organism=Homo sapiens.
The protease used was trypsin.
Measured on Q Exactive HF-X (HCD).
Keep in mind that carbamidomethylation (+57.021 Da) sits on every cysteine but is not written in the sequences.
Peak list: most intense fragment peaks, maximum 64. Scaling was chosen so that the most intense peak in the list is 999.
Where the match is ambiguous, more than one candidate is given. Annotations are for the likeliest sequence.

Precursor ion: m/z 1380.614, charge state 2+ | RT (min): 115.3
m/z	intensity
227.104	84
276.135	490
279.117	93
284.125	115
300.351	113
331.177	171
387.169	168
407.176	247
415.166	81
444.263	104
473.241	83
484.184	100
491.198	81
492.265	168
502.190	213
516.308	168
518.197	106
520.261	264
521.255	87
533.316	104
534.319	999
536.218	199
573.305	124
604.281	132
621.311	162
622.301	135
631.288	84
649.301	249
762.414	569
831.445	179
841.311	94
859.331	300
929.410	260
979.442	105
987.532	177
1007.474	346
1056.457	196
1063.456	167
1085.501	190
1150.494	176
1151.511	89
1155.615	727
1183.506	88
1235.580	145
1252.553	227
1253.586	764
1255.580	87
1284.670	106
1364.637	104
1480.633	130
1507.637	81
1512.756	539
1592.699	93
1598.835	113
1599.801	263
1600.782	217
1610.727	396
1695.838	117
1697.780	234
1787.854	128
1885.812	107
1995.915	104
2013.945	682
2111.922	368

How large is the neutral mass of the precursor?
The m/z less the proton mass (1.00728), all multiplied by 2, is 2759.213 Da.

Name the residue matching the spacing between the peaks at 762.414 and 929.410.
Delta = 166.996; match: serine (S) with phosphorylation (residue mass 166.998).

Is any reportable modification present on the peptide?
Modified: yes (phosphorylation on S19 and a SILAC label on K26).

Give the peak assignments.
{"534.319": "y5", "762.414": "y7 +PM", "929.410": "y8 +S(ph)", "1085.501": "y10 +GV", "1253.586": "y12 +PA", "1610.727": "y15 +PME", "1885.812": "y18 +GMS", "2111.922": "y20 +PE", "1056.457": "y20 2+", "276.135": "b3 +GAF", "407.176": "b4 +M", "520.261": "b5 +L", "649.301": "b6 +E", "1063.456": "b10", "1150.494": "b11 +S", "1507.637": "b14 +PME", "516.308": "y5-H2O", "987.532": "y10-H3PO4", "1155.615": "y12-H3PO4", "1235.580": "y12-H2O", "1284.670": "y13-H3PO4", "1364.637": "y13-H2O", "1512.756": "y15-H3PO4", "1787.854": "y18-H3PO4", "2013.945": "y20-H3PO4", "1007.474": "y20-H3PO4 2+", "631.288": "b6-H2O", "492.265": "a5", "621.311": "a6", "227.104": "int. EP", "279.117": "int. FM", "284.125": "int. PEG", "387.169": "int. MPGT", "415.166": "int. PEGM"}

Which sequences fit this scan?
GAFMLEPEGMSPMEPAGVS(ph)PMPGTQK(+4), 99%

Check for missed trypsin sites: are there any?
No missed cleavages.

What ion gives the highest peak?
m/z 534.319 represents y5, namely the last 5 residues (PGTQK), charge 1+.

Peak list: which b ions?
b3, b4, b5, b6, b10, b11 and b14.

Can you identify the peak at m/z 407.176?
At m/z 407.176: b4, corresponding to the first 4 residues (GAFM), charge 1+.